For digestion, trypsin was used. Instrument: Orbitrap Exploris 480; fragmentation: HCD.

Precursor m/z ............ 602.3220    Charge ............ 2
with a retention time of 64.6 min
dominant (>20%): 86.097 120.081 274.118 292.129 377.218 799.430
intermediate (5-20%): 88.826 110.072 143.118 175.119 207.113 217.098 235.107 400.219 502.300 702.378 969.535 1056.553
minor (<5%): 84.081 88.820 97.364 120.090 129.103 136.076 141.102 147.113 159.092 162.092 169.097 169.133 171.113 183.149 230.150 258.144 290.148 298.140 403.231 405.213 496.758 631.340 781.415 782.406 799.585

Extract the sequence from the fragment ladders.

The precursor, m/z 602.3220 with charge state 2+, has neutral mass 1202.629 Da.

We read the y series from the C-terminus, starting from water plus a proton (19.018):
y1 175.119: +156.101 = R
y2 290.148: +115.029 = D
y3 403.231: +113.083 = L/I
y4 502.300: +99.069 = V
y5 631.340: +129.040 = E
y6 702.378: +71.038 = A
y7 799.430: +97.052 = P
y9 969.535: +170.105 = a gap that fits A + V, or G + L/I (order open)
Last y ion to MH+: 234.10 = a gap that fits A + Y, or F + S, or H + P (order open)

Take a proton (1.007) as the start and read the b series from the N-terminus:
b2 235.107: +234.100 = a gap that fits A + Y, or F + S, or H + P (order open)
b3 292.129: +57.022 = G
b4 405.213: +113.084 = L/I

So far the sequence reads [234.100]GLPAEVLDR, with masses in place of the unread parts. I and L are not distinguished.

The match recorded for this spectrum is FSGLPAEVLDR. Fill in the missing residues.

234.100 Da is FS, whose residues add up to 234.100.
Total: 1202.630 Da calculated, 1202.629 Da from the precursor.

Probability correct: 0.99
Peak labels:
y1	175.119
y2	290.148
y3	403.231
y4	502.300
y5	631.340
y6	702.378
y7	799.430
y7^2+	400.219
y9	969.535
b2	235.107
b3	292.129
b4	405.213
y7-18	781.415
y7-17	782.406
b2-18	217.098
b3-18	274.118
a2	207.113
a4	377.218
internal PA-28	141.102
internal GL-28	143.118
internal PA	169.097
internal GL	171.113
internal SGL	258.144
internal PAE	298.140
L/I immonium	86.097
F immonium	120.081